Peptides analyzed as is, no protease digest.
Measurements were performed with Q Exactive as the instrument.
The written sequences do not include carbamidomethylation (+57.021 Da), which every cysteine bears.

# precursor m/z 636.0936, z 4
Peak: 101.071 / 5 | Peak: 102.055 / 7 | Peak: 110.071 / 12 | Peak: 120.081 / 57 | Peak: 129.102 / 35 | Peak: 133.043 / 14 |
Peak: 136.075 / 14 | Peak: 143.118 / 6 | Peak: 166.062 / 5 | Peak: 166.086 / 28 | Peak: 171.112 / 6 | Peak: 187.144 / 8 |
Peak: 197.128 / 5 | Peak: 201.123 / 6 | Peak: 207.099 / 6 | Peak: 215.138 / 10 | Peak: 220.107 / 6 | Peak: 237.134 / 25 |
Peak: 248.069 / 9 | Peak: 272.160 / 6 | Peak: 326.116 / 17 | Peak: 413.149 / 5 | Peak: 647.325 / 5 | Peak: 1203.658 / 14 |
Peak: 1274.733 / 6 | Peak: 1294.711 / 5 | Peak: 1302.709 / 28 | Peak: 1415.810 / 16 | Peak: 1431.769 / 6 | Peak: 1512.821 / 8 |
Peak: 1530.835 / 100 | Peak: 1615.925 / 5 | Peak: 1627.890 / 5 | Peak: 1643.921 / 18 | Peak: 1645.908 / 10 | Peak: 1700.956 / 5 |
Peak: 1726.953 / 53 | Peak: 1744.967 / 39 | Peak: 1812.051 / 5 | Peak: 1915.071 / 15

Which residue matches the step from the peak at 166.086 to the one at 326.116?
Measured gap 160.030 versus residue mass 160.031: a match to cysteine (C) with carbamidomethylation.

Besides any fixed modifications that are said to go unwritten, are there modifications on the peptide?
No, none.

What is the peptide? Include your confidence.
- VHSKPAREQLGVLDITIGLTSCF (99%)

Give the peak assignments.
1530.835: b14 | 120.081: imm(F) | 1726.953: b16-18 | 1744.967: b16 | 166.086: y1 | 237.134: b2 | 1643.921: b15 | 326.116: y2 | 1415.810: b13 | 1915.071: b18 | 1203.658: b11 | 133.043: imm(C(cam)) | 110.071: imm(H) | 215.138: int IT | 248.069: int SC | 187.144: int IT-28 | 1512.821: b14-18 | 102.055: imm(E) | 272.160: int TIG | 171.112: int LG | 143.118: int LG-28 | 101.071: imm(Q) | 1615.925: a15 | 197.128: int IT-18 | 413.149: y3

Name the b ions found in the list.
b2, b11, b13, b14, b15, b16 and b18.

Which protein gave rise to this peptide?
Cytochrome c oxidase subunit 8A, mitochondrial (Cox8a, Q64445), residues 26 to 48.

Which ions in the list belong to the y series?
y1, y2 and y3.